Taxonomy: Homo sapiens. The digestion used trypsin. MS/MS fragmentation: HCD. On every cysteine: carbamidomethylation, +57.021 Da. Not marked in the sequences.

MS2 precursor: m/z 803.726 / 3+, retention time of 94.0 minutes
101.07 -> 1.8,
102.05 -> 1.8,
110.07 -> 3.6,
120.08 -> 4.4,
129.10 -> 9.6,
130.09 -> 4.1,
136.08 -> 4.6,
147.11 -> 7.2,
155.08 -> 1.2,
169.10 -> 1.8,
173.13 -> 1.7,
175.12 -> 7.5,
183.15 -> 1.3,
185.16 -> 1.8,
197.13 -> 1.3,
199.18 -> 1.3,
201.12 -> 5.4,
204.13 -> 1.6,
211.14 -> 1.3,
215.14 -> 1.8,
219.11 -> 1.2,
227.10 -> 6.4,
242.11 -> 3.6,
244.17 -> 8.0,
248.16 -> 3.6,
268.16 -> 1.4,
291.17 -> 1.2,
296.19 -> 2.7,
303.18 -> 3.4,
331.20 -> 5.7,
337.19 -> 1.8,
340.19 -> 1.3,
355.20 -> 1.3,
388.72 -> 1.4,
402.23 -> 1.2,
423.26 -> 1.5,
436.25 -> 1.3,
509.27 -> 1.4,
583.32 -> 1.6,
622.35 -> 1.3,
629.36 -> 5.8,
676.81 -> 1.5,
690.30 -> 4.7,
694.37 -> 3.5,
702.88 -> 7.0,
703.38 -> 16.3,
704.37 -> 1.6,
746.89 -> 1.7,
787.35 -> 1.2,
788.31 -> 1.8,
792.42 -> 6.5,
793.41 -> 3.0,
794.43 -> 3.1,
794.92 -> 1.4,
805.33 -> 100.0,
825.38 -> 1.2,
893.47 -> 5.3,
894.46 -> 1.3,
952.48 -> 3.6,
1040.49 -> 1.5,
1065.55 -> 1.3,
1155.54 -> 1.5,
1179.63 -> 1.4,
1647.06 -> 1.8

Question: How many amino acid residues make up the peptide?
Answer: 25 residues.

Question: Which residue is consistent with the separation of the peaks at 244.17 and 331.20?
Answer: A residue mass of 87.03, that of serine (S), matches the observed gap of 87.03.

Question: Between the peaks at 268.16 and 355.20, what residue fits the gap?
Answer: The residue mass of serine (S) is 87.03, which matches the gap of 87.04.

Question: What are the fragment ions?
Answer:
  147.11 y1
  244.17 y2
  331.20 y3
  402.23 y4
  629.36 y7
  792.42 y8
  893.47 y9
  1155.54 y11
  211.14 b2
  268.16 b3
  355.20 b4
  622.35 b7
  794.43 b9
  129.10 y1-H2O
  130.09 y1-NH3
  676.81 y13-H2O++
  337.19 b4-H2O
  183.15 a2
  242.11 int. PGS
  136.08 imm(Y)

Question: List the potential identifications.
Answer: IPGSPAVTAASSNTDM(+15.99)TYGGLASPK [very strong]

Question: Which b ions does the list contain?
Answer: b2, b3, b4, b7 and b9.